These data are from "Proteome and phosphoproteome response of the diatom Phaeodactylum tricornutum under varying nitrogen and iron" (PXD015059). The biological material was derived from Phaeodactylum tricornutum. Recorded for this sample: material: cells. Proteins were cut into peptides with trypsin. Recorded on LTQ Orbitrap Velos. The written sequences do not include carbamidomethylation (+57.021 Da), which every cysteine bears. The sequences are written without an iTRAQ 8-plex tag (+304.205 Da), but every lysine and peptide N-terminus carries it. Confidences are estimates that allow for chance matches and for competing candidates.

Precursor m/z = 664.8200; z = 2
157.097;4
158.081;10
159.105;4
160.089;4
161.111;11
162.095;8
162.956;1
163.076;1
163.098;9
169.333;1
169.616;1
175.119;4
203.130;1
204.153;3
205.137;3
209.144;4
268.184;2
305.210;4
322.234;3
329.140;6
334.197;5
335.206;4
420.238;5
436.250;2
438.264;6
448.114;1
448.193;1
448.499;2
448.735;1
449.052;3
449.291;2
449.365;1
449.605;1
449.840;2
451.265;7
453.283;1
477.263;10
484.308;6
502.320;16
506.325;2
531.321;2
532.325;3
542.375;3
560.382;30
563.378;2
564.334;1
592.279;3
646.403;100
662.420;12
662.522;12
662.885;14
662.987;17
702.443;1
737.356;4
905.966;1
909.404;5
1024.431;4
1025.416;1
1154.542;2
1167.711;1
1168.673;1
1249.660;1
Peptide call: DGDQATFDR - 0.90
Modifications: only the fixed ones
Cleavages seen: 4 of 8
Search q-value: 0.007
Protein match: Protein fucoxanthin chlorophyll a/c protein (PTTT1_LOCUS50574, A0A8J9X892)
Precursor neutral mass: 1327.625 Da
Order taken from the database: Q4-D8
Fragment matches:
157.097;4 = unknown
158.081;10 = unknown
159.105;4 = unknown
160.089;4 = unknown
161.111;11 = unknown
162.095;8 = unknown
162.956;1 = unknown
163.076;1 = unknown
163.098;9 = unknown
169.333;1 = unknown
169.616;1 = unknown
175.119;4 = y_1
203.130;1 = unknown
204.153;3 = unknown
205.137;3 = unknown
209.144;4 = unknown
268.184;2 = unknown
305.210;4 = cleaved tag
322.234;3 = unknown
329.140;6 = unknown
334.197;5 = unknown
335.206;4 = unknown
420.238;5 = b_1
436.250;2 = unknown
438.264;6 = unknown
448.114;1 = unknown
448.193;1 = unknown
448.499;2 = unknown
448.735;1 = unknown
449.052;3 = unknown
449.291;2 = unknown
449.365;1 = unknown
449.605;1 = unknown
449.840;2 = unknown
451.265;7 = unknown
453.283;1 = unknown
477.263;10 = b_2
484.308;6 = unknown
502.320;16 = unknown
506.325;2 = unknown
531.321;2 = unknown
532.325;3 = unknown
542.375;3 = unknown
560.382;30 = unknown
563.378;2 = unknown
564.334;1 = unknown
592.279;3 = b_3
646.403;100 = unknown
662.420;12 = unknown
662.522;12 = unknown
662.885;14 = unknown
662.987;17 = unknown
702.443;1 = unknown
737.356;4 = y_6
905.966;1 = unknown
909.404;5 = y_8
1024.431;4 = unknown
1025.416;1 = unknown
1154.542;2 = b_8
1167.711;1 = unknown
1168.673;1 = unknown
1249.660;1 = unknown